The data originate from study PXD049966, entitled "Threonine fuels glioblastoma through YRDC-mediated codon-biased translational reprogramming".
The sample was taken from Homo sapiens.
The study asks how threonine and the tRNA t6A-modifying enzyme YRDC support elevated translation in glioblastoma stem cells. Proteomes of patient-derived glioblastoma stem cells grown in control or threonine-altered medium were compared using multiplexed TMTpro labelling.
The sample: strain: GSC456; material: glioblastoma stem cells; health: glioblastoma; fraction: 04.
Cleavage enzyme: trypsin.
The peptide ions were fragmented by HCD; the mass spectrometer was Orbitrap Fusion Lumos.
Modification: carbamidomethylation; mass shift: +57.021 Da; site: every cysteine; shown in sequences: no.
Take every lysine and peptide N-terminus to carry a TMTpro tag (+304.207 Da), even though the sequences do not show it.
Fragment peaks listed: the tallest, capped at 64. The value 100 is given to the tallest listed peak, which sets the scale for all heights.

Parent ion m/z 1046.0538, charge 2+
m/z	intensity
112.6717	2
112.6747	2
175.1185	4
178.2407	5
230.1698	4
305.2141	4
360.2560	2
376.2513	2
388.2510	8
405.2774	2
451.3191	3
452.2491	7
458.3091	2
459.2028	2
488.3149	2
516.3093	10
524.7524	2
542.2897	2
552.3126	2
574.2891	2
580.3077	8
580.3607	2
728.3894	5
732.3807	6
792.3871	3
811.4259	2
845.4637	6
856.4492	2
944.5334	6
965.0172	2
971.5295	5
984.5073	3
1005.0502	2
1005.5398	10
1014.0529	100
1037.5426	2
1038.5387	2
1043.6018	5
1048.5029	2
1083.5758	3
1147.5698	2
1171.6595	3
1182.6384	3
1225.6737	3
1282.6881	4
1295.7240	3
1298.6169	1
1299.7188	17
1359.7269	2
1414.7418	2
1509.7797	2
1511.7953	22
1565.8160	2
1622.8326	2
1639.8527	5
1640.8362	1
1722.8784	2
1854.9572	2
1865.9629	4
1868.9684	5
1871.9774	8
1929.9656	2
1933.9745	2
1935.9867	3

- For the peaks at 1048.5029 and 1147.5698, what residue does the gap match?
  Between the peaks lies a gap of 99.0669, matching valine (V), for which the residue mass is 99.0684.

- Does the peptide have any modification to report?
  Yes. What should be reported: oxidation on M1.

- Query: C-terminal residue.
  R, arginine.

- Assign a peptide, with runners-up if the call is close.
  M[+15.9949]QPDQQVVINCAIVR (confidence 99%)

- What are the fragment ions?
  175.1185 y1; 458.3091 y4; 732.3807 y6; 845.4637 y7; 944.5334 y8; 1043.6018 y9; 1171.6595 y10; 1299.7188 y11; 1414.7418 y12; 1511.7953 y13; 1639.8527 y14; 452.2491 b1; 580.3077 b2; 792.3871 b4; 1048.5029 b6; 1147.5698 b7; 1359.7269 b9; 1282.6881 y11-NH3; 1622.8326 y14-NH3; 811.4259 y14-H2O²⁺; 516.3093 b2-CH4SO; 728.3894 b4-CH4SO; 856.4492 b5-CH4SO; 984.5073 b6-CH4SO; 1083.5758 b7-CH4SO; 1182.6384 b8-CH4SO; 1295.7240 b9-CH4SO; 1640.8362 b12-CH4SO; 552.3126 a2; 1014.0529 prec-CH4SO²⁺; 1037.5426 prec-NH3²⁺; 459.2028 internal-INCA; 305.2141 tag ion

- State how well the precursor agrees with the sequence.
  That is an error of -0.3 ppm, since the calculated m/z is 1046.0541.

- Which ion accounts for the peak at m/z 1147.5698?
  Peak at m/z 1147.5698, assigned b7: the first 7 residues (MQPDQQV), charge 1+.

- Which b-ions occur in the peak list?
  b1, b2, b4, b6, b7 and b9.